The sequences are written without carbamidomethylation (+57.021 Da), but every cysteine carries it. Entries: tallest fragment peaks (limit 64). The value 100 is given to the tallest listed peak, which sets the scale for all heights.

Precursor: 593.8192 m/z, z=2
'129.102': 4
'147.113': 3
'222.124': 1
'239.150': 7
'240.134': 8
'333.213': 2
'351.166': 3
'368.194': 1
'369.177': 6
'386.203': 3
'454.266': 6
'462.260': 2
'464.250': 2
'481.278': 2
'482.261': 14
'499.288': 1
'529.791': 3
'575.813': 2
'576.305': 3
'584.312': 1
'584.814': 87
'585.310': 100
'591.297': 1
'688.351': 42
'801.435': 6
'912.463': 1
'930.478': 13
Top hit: QKEIPEESVK
Confidence: very high
Modified residues: none | Molecular formula: C51H87N13O19 | Calculated monoisotopic mass: 1185.6241 Da | Error: -0.2 ppm | Backbone bonds with an ion: 8 of 9 | Residues the ladder does not order: S8-V9
Annotation:
585.310  prec-NH3++
584.814  prec-H2O++
688.351  y6+
482.261  b4-NH3+
930.478  y8+
240.134  b2-NH3+
239.150  b2-H2O+
369.177  b3-NH3+
801.435  y7+
129.102  y1-H2O+
147.113  y1+
529.791  y9++
386.203  b3+
481.278  b4-H2O+
462.260  y4+
333.213  y3+
499.288  b4+
912.463  y8-H2O+
591.297  y5+
368.194  b3-H2O+

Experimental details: Fragmentation | HCD. Source: synthetic peptides.